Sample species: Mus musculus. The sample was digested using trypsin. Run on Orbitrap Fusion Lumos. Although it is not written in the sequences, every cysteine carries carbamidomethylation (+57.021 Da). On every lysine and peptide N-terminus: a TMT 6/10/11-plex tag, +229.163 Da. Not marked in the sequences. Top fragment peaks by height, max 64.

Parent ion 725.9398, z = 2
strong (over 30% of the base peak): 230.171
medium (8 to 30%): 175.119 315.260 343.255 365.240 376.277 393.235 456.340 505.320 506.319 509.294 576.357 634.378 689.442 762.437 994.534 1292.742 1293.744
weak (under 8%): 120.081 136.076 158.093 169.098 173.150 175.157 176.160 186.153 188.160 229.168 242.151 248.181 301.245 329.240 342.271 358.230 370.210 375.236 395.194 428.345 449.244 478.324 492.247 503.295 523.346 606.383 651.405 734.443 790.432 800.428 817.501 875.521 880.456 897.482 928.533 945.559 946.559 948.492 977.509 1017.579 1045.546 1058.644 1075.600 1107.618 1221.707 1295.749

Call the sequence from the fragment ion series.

For precursor m/z 725.9398 and charge 2+: neutral mass 1449.865 Da.

y-ion series, C-terminus onward, starting at 19.018 (water plus a proton):
y1 376.277: +357.259 = K(+229.16)
y2 505.320: +129.043 = E
y3 576.357: +71.037 = A
y4 689.442: +113.085 = L/I
y5 817.501: +128.059 = Q
y6 945.559: +128.058 = Q
y7 1058.644: +113.085 = L/I
Subtracting the last y ion from MH+: 392.23 = Y with the terminal +229.16

b ladder, starting at 1.007 for a proton, read from the N-terminus:
b1 393.235: +392.228 = Y with the terminal +229.16
b2 506.319: +113.084 = L/I
b3 634.378: +128.059 = Q
b4 762.437: +128.059 = Q
b5 875.521: +113.084 = L/I
b6 946.559: +71.038 = A
b7 1075.600: +129.041 = E
Subtracting water and the last b ion from MH+: 357.26 = K(+229.16)

So the match is YLQQLAEK, and its mass works out to 1449.860 Da. Telling L from I takes more than these masses.

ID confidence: very strong, 99%
Fragment ions: 136.076 -> immonium Y, 230.171 -> intact tag, 365.240 -> a1, 370.210 -> int. LQQ, 376.277 -> y1, 393.235 -> b1, 478.324 -> a2, 505.320 -> y2, 506.319 -> b2, 576.357 -> y3, 606.383 -> a3, 634.378 -> b3, 689.442 -> y4, 734.443 -> a4, 762.437 -> b4, 817.501 -> y5, 875.521 -> b5, 945.559 -> y6, 946.559 -> b6, 1058.644 -> y7, 1075.600 -> b7